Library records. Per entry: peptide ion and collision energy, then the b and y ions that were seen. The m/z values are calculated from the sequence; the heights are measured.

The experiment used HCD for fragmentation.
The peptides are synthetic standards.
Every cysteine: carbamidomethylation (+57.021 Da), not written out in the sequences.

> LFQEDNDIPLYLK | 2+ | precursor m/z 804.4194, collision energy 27
147.113 80 <y1>;
260.197 160 <y2>;
261.160 180 <b2>;
389.218 140 <b3>;
423.260 160 <y3>;
518.261 50 <b4>;
536.344 40 <y4>;
633.288 40 <b5>;
633.397 1000 <y5>;
674.343 140 <y11(2+)>;
746.481 140 <y6>;
747.331 10 <b6>;
747.877 60 <y12(2+)>;
861.508 80 <y7>;
862.358 70 <b7>;
975.551 100 <y8>;
1090.578 220 <y9>;
1185.579 10 <b10>;
1219.620 320 <y10>;
1347.679 140 <y11>

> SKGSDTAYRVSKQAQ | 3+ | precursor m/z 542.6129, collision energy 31
147.076 100 <y1>;
216.134 160 <b2>;
218.114 70 <y2>;
273.156 10 <b3>;
346.172 20 <y3>;
474.267 10 <y4>;
475.215 20 <b5>;
483.736 10 <b9(2+)>;
490.270 20 <y8(2+)>;
533.270 70 <b10(2+)>;
561.299 10 <y5>;
576.312 90 <y10(2+)>;
633.826 50 <y11(2+)>;
640.833 20 <b12(2+)>;
677.341 120 <y12(2+)>;
704.863 50 <b13(2+)>;
705.852 1000 <y13(2+)>;
740.381 70 <b14(2+)>;
769.900 10 <y14(2+)>;
979.532 10 <y8>;
1065.532 50 <b10>

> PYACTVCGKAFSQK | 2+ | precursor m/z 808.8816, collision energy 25
147.113 50 <y1>;
261.123 125 <b2>;
332.160 150 <b3>;
362.203 100 <y3>;
492.191 75 <b4>;
580.309 1000 <y5>;
643.305 75 <y11(2+)>;
678.824 275 <y12(2+)>;
692.307 50 <b6>;
708.404 50 <y6>;
735.829 75 <b13(2+)>;
760.355 125 <y13(2+)>;
765.425 75 <y7>;
925.456 200 <y8>;
1024.524 75 <y9>;
1108.491 50 <b10>;
1125.572 125 <y10>;
1255.560 75 <b11>;
1285.603 125 <y11>;
1356.640 125 <y12>

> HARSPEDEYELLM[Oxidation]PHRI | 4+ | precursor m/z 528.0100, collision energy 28
261.661 159 <y4(2+)>;
288.203 43 <y2>;
299.178 304 <y7(3+)>;
335.179 101 <y5(2+)>;
339.670 29 <b6(2+)>;
391.721 58 <y6(2+)>;
397.183 58 <b7(2+)>;
405.507 14 <b10(3+)>;
425.262 43 <y3>;
443.202 14 <b11(3+)>;
448.263 29 <y7(2+)>;
461.704 101 <b8(2+)>;
480.897 29 <b12(3+)>;
522.315 942 <y4>;
529.908 43 <b13(3+)>;
543.236 159 <b9(2+)>;
607.757 1000 <b10(2+)>;
657.991 29 <y16(3+)>;
664.299 841 <b11(2+)>;
669.350 203 <y5>;
720.841 203 <b12(2+)>;
782.434 43 <y6>;
794.359 29 <b13(2+)>;
1214.507 29 <b10>

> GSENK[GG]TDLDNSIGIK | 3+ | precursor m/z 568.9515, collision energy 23
145.061 150 <b2>;
147.113 150 <y1>;
316.192 50 <y6(2+)>;
317.218 210 <y3>;
366.170 50 <b6(2+)>;
373.706 50 <y7(2+)>;
388.146 70 <b4>;
423.683 170 <b7(2+)>;
430.248 160 <y8(2+)>;
430.302 90 <y4>;
480.225 160 <b8(2+)>;
517.334 160 <y5>;
537.739 130 <b9(2+)>;
538.285 130 <y10(2+)>;
630.284 180 <b5>;
631.377 410 <y6>;
659.354 180 <y11(2+)>;
716.376 560 <y12(2+)>;
731.332 90 <b6>;
746.404 1000 <y7>;
780.897 380 <y13(2+)>;
846.359 410 <b7>;
859.488 350 <y8>;
974.515 260 <y9>;
1075.563 90 <y10>

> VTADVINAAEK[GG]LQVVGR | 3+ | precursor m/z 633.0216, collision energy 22
175.119 20 <y1>;
201.123 320 <b2>;
232.140 90 <y2>;
331.209 90 <y3>;
387.187 90 <b4>;
430.277 110 <y4>;
486.256 60 <b5>;
521.804 30 <y8(2+)>;
557.322 30 <y9(2+)>;
558.336 110 <y5>;
592.841 20 <y10(2+)>;
599.340 30 <b6>;
649.862 130 <y11(2+)>;
670.364 30 <b12(2+)>;
671.420 50 <y6>;
706.404 250 <y12(2+)>;
713.383 30 <b7>;
734.394 30 <b13(2+)>;
755.939 90 <y13(2+)>;
783.928 40 <b14(2+)>;
813.452 240 <y14(2+)>;
848.971 1000 <y15(2+)>;
855.457 40 <b9>;
899.495 340 <y16(2+)>;
913.558 20 <y7>;
1042.600 30 <y8>;
1113.637 30 <y9>;
1298.718 20 <y11>

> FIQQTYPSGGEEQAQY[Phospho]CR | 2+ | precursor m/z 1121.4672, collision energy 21
175.119 30 <y1>;
335.150 70 <y2>;
389.218 120 <b3>;
517.277 90 <b4>;
578.179 160 <y3>;
618.325 230 <b5>;
706.238 70 <y4>;
731.277 60 <y12(2+)>;
777.275 130 <y5>;
781.388 570 <b6>;
812.809 20 <y13(2+)>;
905.334 30 <y6>;
927.362 110 <y15(2+)>;
965.473 20 <b8>;
991.391 220 <y16(2+)>;
1034.376 30 <y7>;
1208.558 20 <b11>;
1220.440 60 <y9>;
1277.462 70 <y10>;
1337.601 20 <b12>;
1364.494 30 <y11>;
1461.546 1000 <y12>;
1465.659 30 <b13>;
1536.697 30 <b14>;
1664.755 30 <b15>;
1725.657 20 <y14>

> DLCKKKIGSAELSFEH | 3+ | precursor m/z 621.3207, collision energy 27
156.077 1000 <y1>;
615.829 250 <b11(2+)>;
632.304 125 <y5>;
672.371 250 <b12(2+)>;
673.359 125 <y12(2+)>;
737.407 125 <y13(2+)>;
817.422 250 <y14(2+)>;
853.943 750 <b15(2+)>

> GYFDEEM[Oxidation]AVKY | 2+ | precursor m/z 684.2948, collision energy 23
182.081 150 <y1>;
221.092 310 <b2>;
310.176 1000 <y2>;
368.160 110 <b3>;
409.245 70 <y3>;
480.282 80 <y4>;
483.187 60 <b4>;
574.252 480 <y9(2+)>;
593.758 40 <b10(2+)>;
612.230 40 <b5>;
627.317 80 <y5>;
655.784 30 <y10(2+)>;
741.273 40 <b6>;
756.360 130 <y6>;
885.402 180 <y7>;
888.308 50 <b7>;
959.345 130 <b8>;
1000.429 520 <y8>;
1058.414 580 <b9>;
1147.498 470 <y9>;
1186.509 40 <b10>